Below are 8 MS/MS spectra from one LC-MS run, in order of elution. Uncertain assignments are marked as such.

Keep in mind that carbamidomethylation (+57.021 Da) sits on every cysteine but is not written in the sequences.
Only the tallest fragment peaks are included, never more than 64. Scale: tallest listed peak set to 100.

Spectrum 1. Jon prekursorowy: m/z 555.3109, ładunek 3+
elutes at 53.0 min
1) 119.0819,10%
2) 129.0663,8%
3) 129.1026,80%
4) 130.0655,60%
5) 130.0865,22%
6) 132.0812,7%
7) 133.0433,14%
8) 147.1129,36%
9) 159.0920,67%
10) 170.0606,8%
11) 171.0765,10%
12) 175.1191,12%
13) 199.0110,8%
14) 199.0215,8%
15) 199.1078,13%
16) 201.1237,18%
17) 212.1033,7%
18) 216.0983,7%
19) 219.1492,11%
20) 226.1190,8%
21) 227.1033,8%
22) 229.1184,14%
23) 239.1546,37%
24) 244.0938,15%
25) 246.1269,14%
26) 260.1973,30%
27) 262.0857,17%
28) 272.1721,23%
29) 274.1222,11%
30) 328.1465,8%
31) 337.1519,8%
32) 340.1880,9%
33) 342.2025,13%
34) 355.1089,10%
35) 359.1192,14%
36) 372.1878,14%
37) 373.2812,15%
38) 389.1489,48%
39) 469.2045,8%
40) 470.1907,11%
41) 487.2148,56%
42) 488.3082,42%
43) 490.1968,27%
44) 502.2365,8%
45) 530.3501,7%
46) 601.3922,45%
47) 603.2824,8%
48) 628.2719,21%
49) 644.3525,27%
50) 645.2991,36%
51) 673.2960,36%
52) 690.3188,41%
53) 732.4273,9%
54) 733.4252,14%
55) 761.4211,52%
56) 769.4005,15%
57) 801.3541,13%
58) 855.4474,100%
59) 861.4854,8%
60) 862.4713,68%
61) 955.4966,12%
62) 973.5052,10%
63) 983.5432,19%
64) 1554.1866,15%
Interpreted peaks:
y1: 175.1191
y2: 272.1721
y5: 644.3525
y7: 855.4474
y8: 983.5432
b2: 229.1184
a2: 201.1237
Hits:
1. LDPELLKPNPFQPR: 0.90
Apparently also in the isolation window: KNEDWQTCIDILK (3+, m/z 554.94): y1 147.1129, y2 260.1973, b3 372.1878, y3 373.2812, b4 487.2148, y4 488.3082, y5 601.3922, b5 673.2960, y6 761.4211, b6 801.3541, y7 862.4713

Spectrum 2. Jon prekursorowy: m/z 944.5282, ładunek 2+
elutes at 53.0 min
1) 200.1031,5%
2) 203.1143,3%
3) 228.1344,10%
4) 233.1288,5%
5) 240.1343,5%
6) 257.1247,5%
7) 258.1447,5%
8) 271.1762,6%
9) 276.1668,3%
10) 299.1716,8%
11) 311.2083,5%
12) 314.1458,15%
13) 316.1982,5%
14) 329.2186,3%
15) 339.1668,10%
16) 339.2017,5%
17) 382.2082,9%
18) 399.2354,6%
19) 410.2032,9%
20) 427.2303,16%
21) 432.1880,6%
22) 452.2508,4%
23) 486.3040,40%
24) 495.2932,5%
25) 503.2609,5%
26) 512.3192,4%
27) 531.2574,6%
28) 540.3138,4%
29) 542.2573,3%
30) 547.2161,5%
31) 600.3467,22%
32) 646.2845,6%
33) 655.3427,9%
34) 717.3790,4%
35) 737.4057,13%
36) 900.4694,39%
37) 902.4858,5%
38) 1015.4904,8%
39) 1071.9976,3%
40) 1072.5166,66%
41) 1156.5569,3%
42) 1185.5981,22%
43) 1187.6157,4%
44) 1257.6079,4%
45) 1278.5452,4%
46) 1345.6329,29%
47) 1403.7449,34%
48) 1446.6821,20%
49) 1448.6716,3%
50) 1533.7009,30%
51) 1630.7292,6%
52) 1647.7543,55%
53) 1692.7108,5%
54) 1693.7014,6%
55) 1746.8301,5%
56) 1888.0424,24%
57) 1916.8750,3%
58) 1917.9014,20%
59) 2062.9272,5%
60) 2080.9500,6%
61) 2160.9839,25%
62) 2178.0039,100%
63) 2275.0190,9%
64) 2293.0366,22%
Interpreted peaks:
y6: 717.3790
y12: 1403.7449
b3: 258.1447
b3-H2O: 240.1343
b4-H2O: 339.2017
precursor: 1888.0424
Hits:
1. VGTVKPYEIALAEQELK: 0.60

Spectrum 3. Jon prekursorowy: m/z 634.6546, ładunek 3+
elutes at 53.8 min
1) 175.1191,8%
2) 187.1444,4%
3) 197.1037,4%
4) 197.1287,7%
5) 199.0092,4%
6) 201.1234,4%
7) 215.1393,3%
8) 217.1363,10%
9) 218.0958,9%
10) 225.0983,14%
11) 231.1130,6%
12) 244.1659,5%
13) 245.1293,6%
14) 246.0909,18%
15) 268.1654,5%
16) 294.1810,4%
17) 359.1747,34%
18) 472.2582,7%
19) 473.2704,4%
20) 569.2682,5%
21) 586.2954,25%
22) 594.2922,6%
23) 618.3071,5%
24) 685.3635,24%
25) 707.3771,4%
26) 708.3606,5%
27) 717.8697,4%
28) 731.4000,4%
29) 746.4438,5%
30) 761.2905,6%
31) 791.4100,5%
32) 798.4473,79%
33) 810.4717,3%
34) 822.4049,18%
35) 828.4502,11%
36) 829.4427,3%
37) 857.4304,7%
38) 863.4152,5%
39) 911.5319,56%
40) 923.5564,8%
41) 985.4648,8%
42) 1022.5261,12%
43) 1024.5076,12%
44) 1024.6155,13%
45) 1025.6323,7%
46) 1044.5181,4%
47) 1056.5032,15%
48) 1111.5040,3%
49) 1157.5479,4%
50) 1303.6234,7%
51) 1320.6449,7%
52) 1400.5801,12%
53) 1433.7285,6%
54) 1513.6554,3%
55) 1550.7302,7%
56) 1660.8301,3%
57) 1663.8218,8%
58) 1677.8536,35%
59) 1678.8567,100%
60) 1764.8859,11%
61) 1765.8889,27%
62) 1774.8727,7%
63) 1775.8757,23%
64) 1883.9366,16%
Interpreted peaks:
y1: 175.1191
y6: 857.4304
y10: 1320.6449
y11: 1433.7285
y13: 1677.8536
y14: 1764.8859
b2: 225.0983
y10-NH3: 1303.6234
y11-H2O++: 708.3606
y13-NH3: 1660.8301
a2: 197.1037
Hits:
1. HSPFLSGYRPQFYFR: 0.90
Apparently also in the isolation window: NMLIIVPNAER (2+, m/z 635.35): b2 246.0909, b3 359.1747, b4 472.2582, y5 586.2954, y6 685.3635, y7 798.4473, y8 911.5319, y9 1024.6155

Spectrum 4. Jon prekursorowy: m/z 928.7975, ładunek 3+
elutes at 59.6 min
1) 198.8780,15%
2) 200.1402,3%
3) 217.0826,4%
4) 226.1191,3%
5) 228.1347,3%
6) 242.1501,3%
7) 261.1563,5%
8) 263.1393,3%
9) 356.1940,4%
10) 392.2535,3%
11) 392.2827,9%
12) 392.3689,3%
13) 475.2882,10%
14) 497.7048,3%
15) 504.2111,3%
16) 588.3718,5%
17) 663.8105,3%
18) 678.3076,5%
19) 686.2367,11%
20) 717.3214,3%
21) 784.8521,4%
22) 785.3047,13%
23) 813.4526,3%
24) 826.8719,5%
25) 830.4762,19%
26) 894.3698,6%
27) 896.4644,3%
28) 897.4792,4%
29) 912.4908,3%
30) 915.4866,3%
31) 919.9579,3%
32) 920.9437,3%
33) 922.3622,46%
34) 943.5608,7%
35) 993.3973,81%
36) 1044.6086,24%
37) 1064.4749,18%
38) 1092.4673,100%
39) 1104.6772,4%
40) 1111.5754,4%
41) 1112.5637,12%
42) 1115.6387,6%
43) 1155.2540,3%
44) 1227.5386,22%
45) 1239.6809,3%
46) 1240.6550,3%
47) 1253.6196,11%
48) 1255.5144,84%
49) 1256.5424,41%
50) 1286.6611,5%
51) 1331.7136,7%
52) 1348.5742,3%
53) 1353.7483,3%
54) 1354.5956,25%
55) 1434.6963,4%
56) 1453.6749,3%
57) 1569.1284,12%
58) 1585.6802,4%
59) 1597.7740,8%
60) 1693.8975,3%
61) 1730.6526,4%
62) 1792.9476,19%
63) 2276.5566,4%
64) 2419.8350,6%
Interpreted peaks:
y2: 261.1563
y4: 475.2882
y5: 588.3718
y7: 830.4762
y8: 943.5608
y9: 1044.6086
y10: 1115.6387
y12: 1331.7136
b5: 686.2367
b6: 785.3047
b7: 922.3622
b8: 993.3973
b9: 1092.4673
b10: 1255.5144
b11: 1354.5956
b12: 1453.6749
b13++: 784.8521
y7-NH3: 813.4526
b14-NH3++: 826.8719
b22-H2O++: 1253.6196
a7: 894.3698
a9: 1064.4749
a10: 1227.5386
int IN-CO: 200.1402
int DT: 217.0826
int IN: 228.1347
int QL: 242.1501
int VY: 263.1393
int INQ: 356.1940
Hits:
1. [Gln->pyro-Glu]-QYNCHVHAVYVVDTATINQLTLNK: 0.99

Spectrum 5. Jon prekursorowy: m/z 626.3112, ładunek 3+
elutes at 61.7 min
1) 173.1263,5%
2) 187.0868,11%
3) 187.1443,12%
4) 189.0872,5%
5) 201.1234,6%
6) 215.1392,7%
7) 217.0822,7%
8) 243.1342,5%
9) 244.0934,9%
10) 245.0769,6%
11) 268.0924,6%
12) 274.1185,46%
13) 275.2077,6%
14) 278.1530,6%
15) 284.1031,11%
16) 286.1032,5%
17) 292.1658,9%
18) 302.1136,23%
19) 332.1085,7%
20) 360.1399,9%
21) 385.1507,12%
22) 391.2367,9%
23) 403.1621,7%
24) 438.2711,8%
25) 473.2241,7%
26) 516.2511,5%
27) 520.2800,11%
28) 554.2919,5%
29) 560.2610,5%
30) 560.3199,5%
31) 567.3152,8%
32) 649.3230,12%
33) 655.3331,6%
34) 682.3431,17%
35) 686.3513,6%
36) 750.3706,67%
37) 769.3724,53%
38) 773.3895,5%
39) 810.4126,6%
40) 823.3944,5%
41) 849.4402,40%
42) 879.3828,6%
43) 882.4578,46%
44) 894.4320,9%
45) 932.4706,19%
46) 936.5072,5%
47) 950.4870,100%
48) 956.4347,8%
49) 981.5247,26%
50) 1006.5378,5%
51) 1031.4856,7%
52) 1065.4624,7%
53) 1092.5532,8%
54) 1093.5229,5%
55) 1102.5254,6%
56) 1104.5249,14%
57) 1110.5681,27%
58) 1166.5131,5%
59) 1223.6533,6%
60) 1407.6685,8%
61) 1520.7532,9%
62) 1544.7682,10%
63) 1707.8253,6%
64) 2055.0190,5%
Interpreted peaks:
y6: 823.3944
y7: 894.4320
y8: 1031.4856
y8++: 516.2511
y9: 1102.5254
y12: 1407.6685
y13: 1520.7532
b2: 244.0934
Hits:
1. DQILAAYAHAVEQEYR: 0.90
Apparently also in the isolation window: DWTVTEELMK (2+, m/z 626.30): y2 278.1530, b2 302.1136, y3 391.2367, b3 403.1621, y4 520.2800, y5 649.3230, y6 750.3706, y7 849.4402, y8 950.4870

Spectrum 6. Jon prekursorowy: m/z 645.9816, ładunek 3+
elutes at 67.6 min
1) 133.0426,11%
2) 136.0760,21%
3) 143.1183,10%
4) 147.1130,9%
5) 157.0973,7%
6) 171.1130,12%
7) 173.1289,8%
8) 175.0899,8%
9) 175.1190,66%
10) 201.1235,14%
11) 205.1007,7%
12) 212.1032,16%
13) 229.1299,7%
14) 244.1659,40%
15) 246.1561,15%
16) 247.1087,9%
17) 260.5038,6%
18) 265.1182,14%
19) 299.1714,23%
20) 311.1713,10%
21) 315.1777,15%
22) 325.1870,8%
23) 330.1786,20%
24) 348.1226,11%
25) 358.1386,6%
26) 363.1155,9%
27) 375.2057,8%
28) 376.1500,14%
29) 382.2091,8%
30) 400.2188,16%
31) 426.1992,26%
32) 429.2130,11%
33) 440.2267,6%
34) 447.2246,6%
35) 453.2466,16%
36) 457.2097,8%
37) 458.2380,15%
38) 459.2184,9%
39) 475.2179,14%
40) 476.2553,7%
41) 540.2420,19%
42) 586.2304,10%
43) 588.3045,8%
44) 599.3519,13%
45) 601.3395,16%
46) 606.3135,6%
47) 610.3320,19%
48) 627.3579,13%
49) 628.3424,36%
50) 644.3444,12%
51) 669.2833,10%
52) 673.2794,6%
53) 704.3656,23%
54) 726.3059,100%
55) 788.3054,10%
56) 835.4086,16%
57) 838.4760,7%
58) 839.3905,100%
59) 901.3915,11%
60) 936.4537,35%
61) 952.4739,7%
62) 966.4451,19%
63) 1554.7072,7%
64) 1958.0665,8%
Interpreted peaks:
y1: 175.1190
y4: 540.2420
y5: 669.2833
y6: 726.3059
y7: 839.3905
y8: 952.4739
b5: 606.3135
b3-H2O: 376.1500
b4-H2O: 475.2179
b5-H2O: 588.3045
a2: 265.1182
immonium Y: 136.0760
Hits:
1. EYTVLYNTILGESYDR: 0.90
Apparently also in the isolation window: AMCPNVDLVTMDITMPK (3+, m/z 645.97): y1 147.1130, y2 244.1659, b3 363.1155, y3 375.2057, y4 476.2553, b6 673.2794, y6 704.3656, b7 788.3054, y7 835.4086, b8 901.3915, y8 936.4537

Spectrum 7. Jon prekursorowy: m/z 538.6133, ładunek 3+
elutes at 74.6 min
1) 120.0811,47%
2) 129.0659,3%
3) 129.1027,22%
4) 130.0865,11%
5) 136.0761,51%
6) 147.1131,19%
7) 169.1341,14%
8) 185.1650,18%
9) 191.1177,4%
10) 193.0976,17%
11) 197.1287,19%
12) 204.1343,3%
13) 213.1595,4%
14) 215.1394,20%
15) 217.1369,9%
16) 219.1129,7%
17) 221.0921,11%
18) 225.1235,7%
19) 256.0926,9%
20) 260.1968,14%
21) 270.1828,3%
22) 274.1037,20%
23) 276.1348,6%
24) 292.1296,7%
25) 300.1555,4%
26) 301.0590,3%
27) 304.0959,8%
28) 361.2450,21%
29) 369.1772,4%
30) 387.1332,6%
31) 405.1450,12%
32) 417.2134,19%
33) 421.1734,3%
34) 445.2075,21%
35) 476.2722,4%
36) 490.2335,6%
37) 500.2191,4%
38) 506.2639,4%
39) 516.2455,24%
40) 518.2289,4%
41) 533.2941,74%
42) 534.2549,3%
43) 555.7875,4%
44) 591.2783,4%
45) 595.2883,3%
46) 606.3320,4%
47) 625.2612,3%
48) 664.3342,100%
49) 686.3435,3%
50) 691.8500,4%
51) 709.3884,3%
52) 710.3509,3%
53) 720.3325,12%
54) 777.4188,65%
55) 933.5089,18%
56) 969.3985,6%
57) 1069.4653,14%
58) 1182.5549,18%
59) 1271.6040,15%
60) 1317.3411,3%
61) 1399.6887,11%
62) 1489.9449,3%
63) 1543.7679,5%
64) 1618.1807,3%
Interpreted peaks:
y1: 147.1131
y2: 260.1968
y3: 361.2450
y4: 476.2722
y5: 533.2941
y6: 664.3342
y7: 777.4188
y9: 933.5089
b3: 300.1555
b5: 534.2549
y1-H2O: 129.1027
y1-NH3: 130.0865
b2-H2O: 225.1235
b4-H2O: 445.2075
b5-H2O: 516.2455
b7-H2O: 720.3325
a2: 215.1394
a5: 506.2639
int VL-CO: 185.1650
int AF-CO: 191.1177
int GY-CO: 193.0976
int VL: 213.1595
int AF: 219.1129
int GY: 221.0921
int GDT-H2O: 256.0926
int GVL: 270.1828
int GDT: 274.1037
int AFG: 276.1348
int GYA: 292.1296
int MGD: 304.0959
int MGDT: 405.1450
immonium F: 120.0811
immonium Y: 136.0761
Hits:
1. EIGYAFGVLMGDTLK: 0.99

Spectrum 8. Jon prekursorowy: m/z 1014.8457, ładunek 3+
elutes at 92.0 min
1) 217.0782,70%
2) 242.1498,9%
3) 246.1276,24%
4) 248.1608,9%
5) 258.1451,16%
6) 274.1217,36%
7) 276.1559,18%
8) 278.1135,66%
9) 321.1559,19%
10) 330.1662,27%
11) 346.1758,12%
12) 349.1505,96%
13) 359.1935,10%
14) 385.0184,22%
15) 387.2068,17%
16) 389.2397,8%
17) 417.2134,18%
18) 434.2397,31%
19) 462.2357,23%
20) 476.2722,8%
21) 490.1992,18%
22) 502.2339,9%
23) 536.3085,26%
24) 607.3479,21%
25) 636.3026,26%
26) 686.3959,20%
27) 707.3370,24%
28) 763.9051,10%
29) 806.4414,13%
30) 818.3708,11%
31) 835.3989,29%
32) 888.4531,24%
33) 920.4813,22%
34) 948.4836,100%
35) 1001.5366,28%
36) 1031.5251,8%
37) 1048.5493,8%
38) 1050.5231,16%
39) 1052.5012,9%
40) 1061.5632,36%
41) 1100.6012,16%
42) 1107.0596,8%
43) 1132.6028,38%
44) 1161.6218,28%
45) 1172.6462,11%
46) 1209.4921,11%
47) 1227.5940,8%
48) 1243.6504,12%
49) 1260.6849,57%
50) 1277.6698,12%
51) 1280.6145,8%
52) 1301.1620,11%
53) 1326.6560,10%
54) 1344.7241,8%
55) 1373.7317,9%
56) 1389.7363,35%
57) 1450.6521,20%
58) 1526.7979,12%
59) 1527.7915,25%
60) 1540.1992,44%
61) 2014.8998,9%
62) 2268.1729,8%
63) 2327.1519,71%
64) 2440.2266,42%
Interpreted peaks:
y2: 276.1559
y3: 389.2397
y4: 536.3085
y5: 607.3479
y7: 806.4414
y8: 920.4813
y9: 1048.5493
y10: 1161.6218
y11: 1260.6849
y12: 1389.7363
y13: 1526.7979
y13++: 763.9051
y20: 2327.1519
y21: 2440.2266
b2: 217.0782
b3: 330.1662
b4: 490.1992
y2-H2O: 258.1451
y6-H2O++: 359.1935
y9-NH3: 1031.5251
y11-NH3: 1243.6504
int ICL: 387.2068
int CLLD: 502.2339
Hits:
1. SEICLLDINEESLHEVLQNAQAFIEK: 0.99

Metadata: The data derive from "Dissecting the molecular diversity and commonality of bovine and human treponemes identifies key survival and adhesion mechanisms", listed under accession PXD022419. Comparative genomics of bovine digital dermatitis treponemes, human treponemes and a bovine gastrointestinal treponeme, supported by shotgun proteomics of the sequenced strains grown in routine culture. Proteomes were used to confirm expression of genes unique to bovine strains, such as the phosphate utilisation cluster and the mannuronic acid sugar pathway. Sample conditions: organism: Treponema phagedenis; material: cell pellet. Enzymatic digestion was performed using trypsin. Tandem mass spectra were obtained on Q Exactive.